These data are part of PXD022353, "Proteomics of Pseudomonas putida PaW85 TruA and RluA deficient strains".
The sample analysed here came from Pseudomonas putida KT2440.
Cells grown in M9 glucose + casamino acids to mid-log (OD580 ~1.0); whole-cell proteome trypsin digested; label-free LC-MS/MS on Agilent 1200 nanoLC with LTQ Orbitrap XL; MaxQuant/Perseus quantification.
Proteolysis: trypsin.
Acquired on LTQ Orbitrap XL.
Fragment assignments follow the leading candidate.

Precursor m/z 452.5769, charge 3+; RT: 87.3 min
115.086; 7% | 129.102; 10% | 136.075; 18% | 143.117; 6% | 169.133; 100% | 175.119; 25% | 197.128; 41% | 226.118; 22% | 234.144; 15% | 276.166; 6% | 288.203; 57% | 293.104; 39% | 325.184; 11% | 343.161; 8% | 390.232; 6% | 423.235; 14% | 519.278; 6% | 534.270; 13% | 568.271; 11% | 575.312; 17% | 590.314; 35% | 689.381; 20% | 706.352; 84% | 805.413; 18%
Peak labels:
129.102 → y1-H2O
234.144 → y2
343.161 → b4
390.232 → y4
519.278 → y5
568.271 → b6
590.314 → y6
689.381 → y7
Best match: VDGAPQVVAEGVSK - 99%
Modified residues: none; Precursor mass error: -0.3 ppm; Matched intensity: 19%; Bonds covered: 7 of 13; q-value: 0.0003